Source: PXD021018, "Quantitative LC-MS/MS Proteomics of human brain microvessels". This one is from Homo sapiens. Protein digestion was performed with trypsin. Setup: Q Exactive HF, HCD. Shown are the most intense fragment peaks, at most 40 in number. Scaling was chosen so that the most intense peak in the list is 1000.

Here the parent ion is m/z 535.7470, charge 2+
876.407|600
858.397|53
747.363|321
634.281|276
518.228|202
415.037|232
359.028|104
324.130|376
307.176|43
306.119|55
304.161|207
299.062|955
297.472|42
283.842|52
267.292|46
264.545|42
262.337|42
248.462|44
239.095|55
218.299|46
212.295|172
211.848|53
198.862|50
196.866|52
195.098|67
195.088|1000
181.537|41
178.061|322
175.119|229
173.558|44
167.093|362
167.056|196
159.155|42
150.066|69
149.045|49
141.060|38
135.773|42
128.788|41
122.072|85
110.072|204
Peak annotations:
175.119	y1
304.161	y2
634.281	y5
747.363	y6
876.407	y7
195.088	b2
324.130	b3
858.397	y7-H2O
306.119	b3-H2O
167.093	a2
110.072	H immonium
Sequence: GHELSNEER
P(correct): 0.99
Competing matches: none found
Molecular formula: C42H67N15O18
Calculated mass: 1069.4789 Da
Bond coverage: 5 of 8
From protein: 14-3-3 protein beta/alpha (YWHAB, P31946)
Residues: 35-43
Protein's organism: Homo sapiens
Peptide ends: one end was not made by the enzyme
Order taken from the database: G1-H2, S5-E7